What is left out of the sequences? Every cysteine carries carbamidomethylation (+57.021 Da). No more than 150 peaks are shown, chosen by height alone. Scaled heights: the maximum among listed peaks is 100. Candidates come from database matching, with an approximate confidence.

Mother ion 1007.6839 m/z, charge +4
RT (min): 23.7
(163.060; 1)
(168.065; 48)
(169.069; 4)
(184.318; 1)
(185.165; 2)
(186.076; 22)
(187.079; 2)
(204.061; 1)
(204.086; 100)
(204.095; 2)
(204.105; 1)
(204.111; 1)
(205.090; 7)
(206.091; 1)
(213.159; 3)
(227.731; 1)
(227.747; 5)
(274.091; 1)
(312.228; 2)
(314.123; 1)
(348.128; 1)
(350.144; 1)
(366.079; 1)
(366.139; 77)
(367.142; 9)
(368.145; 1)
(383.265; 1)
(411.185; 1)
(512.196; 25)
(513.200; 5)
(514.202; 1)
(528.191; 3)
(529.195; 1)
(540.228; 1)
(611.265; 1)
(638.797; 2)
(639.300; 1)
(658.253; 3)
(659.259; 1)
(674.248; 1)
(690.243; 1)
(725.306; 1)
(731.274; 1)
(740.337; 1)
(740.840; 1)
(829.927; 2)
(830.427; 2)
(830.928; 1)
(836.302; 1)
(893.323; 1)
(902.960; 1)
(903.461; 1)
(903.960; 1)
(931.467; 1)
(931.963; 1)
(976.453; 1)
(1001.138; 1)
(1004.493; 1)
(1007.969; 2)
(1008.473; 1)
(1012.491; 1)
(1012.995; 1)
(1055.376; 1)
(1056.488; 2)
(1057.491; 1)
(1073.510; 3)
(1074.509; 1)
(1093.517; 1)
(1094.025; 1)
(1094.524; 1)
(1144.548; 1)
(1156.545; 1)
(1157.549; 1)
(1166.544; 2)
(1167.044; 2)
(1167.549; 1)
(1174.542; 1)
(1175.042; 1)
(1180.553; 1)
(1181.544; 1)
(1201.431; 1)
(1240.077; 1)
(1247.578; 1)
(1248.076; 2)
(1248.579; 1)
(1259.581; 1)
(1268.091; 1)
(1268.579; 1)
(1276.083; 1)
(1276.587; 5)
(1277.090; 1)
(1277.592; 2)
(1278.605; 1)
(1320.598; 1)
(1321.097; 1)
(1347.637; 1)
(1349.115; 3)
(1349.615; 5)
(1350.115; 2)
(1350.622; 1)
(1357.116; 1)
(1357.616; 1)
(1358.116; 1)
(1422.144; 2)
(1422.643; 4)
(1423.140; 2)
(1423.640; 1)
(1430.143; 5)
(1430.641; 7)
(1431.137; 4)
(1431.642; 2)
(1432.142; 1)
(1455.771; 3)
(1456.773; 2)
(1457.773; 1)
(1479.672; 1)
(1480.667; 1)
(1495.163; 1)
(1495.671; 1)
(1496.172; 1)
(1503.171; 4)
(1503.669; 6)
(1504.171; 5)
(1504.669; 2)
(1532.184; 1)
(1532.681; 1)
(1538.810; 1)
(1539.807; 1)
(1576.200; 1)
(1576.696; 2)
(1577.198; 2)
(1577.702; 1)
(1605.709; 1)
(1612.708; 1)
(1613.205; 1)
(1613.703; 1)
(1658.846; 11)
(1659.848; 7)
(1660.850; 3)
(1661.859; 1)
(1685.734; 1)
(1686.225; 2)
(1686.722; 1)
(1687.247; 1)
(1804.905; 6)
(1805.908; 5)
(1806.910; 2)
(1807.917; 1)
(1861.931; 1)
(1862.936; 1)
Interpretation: VLVAPPSEEANTTK plus an N-glycan near 2571 Da; its composition is open, taking the precursor as the M+1 isotope peak [highly likely, 90%]
Measured neutral mass: 4026.706 Da
Annotated peaks: 1073.51 = y10; 213.16 = b2; 312.23 = b3; 383.27 = b4; 1056.49 = y10-NH3; 185.17 = a2; 168.07 = HexNAc-2H2O oxonium; 186.08 = HexNAc-H2O oxonium; 204.09 = HexNAc oxonium; 366.14 = HexHexNAc oxonium; 512.20 = HexHexNAcFuc oxonium; 528.19 = Hex2HexNAc oxonium; 829.93 = Y1^2; 902.96 = Y1+Fuc^2; 931.47 = Y2^2; 1012.49 = Y3^2; 1093.52 = Y4^2; 1455.77 = Y0; 1658.85 = Y1; 1804.91 = Y1+Fuc; 1861.93 = Y2; 411.19 = PPSE internal; 540.23 = PPSEE internal; 611.27 = PPSEEA internal; 169.07 = HexNAc-2H2O oxonium isotope; 187.08 = HexNAc-H2O oxonium isotope; 367.14 = HexHexNAc oxonium isotope; 368.15 = HexHexNAc oxonium 2nd isotope; 513.20 = HexHexNAcFuc oxonium isotope; 514.20 = HexHexNAcFuc oxonium 2nd isotope; 529.20 = Hex2HexNAc oxonium isotope; 830.43 = Y1^2 isotope; 830.93 = Y1^2 2nd isotope; 903.46 = Y1+Fuc^2 isotope; 903.96 = Y1+Fuc^2 2nd isotope; 931.96 = Y2^2 isotope; 1013.00 = Y3^2 isotope; 1057.49 = y10-NH3 isotope; 1074.51 = y10 isotope; 1094.03 = Y4^2 isotope; 1094.52 = Y4^2 2nd isotope; 1456.77 = Y0 isotope; 1457.77 = Y0 2nd isotope; 1659.85 = Y1 isotope; 1660.85 = Y1 2nd isotope; 1661.86 = Y1 3rd isotope; 1805.91 = Y1+Fuc isotope; 1806.91 = Y1+Fuc 2nd isotope; 1807.92 = Y1+Fuc 3rd isotope; 1862.94 = Y2 isotope

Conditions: Protease: trypsin. Peptide fragmentation: HCD.